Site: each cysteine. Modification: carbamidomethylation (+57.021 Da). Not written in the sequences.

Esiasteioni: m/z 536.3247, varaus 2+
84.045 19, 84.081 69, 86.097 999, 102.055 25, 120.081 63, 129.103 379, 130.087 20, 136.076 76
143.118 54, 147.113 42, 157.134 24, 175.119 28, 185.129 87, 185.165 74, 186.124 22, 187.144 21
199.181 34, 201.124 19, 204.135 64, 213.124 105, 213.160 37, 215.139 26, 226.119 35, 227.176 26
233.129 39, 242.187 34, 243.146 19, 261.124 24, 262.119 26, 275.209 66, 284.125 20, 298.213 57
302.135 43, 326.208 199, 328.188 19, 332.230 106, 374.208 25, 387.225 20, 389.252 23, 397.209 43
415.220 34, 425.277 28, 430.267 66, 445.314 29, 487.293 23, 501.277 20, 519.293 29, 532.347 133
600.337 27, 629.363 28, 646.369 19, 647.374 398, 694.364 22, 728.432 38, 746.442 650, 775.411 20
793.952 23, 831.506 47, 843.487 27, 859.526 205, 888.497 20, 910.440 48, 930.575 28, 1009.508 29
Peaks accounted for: -
ID: unassigned

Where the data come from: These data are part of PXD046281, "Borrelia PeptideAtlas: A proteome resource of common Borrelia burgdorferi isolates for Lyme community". Sample: Borreliella burgdorferi. Recorded for this sample: run type: fraction series; strain: B31-5A4; extract: total proteome, high pH reversed-phase fractionation; fraction: fraction 10.